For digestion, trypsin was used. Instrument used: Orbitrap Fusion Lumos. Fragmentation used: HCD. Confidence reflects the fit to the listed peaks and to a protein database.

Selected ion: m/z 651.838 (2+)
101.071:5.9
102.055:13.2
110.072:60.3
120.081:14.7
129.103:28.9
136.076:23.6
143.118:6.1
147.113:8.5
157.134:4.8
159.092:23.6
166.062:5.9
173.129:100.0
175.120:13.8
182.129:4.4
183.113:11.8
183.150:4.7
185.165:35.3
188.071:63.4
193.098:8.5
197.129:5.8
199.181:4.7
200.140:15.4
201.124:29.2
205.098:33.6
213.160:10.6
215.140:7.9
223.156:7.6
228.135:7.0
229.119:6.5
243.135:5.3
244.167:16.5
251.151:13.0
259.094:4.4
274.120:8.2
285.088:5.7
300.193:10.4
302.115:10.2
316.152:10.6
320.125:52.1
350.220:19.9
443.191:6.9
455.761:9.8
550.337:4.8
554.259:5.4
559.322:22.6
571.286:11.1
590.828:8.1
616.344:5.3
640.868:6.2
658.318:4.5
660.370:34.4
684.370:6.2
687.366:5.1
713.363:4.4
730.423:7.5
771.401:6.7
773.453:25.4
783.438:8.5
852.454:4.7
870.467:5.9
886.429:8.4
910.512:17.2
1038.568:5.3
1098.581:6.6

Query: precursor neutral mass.
It comes to 1301.661 Da, via (m/z − 1.00728) × 2.

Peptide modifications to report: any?
No, nothing to report.

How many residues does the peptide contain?
11 residues in total.

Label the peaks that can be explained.
159.092 immonium W, 185.165 a2, 205.098 y1, 213.160 b2, 302.115 y2-H2O, 316.152 internal SLD, 320.125 y2, 443.191 internal NDNV, 684.370 b6, 783.438 b7, 852.454 b8-H2O, 870.467 b8, 1098.581 b10

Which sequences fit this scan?
IVKNDNVSLDW, 99%
Further peaks fit a co-eluting peptide: SLVIHPATTTHSQLSEEELAAQHITPSTVR (5+, m/z 651.54): 175.120 y1, 201.124 b2, 300.193 b3, 550.337 b5, 559.322 y5, 660.370 y6, 773.453 y7, 910.512 y8, 1038.568 y9